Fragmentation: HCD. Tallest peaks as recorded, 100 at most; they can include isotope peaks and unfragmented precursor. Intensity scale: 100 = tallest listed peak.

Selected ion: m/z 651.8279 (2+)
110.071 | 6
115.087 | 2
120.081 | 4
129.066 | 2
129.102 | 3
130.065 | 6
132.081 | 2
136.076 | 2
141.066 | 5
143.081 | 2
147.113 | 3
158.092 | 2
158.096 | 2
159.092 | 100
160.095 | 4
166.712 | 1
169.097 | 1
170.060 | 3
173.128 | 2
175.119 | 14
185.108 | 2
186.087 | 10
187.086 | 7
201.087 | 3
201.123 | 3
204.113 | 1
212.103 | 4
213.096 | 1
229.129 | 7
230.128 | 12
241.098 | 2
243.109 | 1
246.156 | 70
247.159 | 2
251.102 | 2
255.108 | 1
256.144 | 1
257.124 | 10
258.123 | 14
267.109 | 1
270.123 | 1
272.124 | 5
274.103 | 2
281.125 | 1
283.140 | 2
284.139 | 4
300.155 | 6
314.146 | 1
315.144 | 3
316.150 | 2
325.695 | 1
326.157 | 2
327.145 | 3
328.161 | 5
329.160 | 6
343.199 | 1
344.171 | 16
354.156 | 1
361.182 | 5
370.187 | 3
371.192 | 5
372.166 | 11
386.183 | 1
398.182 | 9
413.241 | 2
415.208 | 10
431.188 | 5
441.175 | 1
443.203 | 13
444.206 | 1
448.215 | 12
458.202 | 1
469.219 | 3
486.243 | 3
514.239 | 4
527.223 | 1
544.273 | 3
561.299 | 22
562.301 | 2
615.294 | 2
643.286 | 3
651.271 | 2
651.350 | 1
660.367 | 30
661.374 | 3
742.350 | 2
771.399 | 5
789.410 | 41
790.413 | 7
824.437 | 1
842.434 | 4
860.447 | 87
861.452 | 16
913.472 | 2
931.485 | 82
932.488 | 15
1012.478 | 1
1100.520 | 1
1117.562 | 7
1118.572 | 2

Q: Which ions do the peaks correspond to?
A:
175.12  y1
246.16  y2
361.18  y3
448.22  y4
561.30  y5
660.37  y6
789.41  y7
860.45  y8
931.49  y9
1117.56  y10
186.09  b3
372.17  b4
443.20  b5
514.24  b6
643.29  b7
742.35  b8
229.13  y2-NH3
431.19  y4-NH3
544.27  y5-NH3
771.40  y7-H2O
842.43  y8-H2O
913.47  y9-H2O
354.16  b4-H2O
158.09  a3
344.17  a4
415.21  a5
486.24  a6
115.09  internal AA-CO
129.07  internal GA
143.08  internal AA
173.13  internal IS-CO
201.09  internal AE
201.12  internal IS
230.13  internal AW-CO
258.12  internal AW
272.12  internal AAE
274.10  internal SN[Deamidated]A
300.16  internal AEV
315.14  internal GAW
316.15  internal ISN[Deamidated]
329.16  internal AWA
371.19  internal AAEV
386.18  internal GAWA
413.24  internal AEVI
458.20  internal WAAE
159.09  W immonium
160.10  W immonium isotope
247.16  y2 isotope
444.21  b5 isotope
562.30  y5 isotope
661.37  y6 isotope
790.41  y7 isotope
861.45  y8 isotope
932.49  y9 isotope
1118.57  y10 isotope

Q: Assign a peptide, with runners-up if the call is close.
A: GGAWAAEVISN[Deamidated]AR [99%]

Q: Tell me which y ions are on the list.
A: y1, y2, y3, y4, y5, y6, y7, y8, y9 and y10.

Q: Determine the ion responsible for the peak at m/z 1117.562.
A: It is y10 at m/z 1117.562: the last 10 residues (WAAEVISNAR), charge 1+.

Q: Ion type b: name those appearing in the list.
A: b3, b4, b5, b6, b7 and b8.

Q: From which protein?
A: Serum amyloid A-2 protein (SAA2, P0DJI9), residues 68 to 80.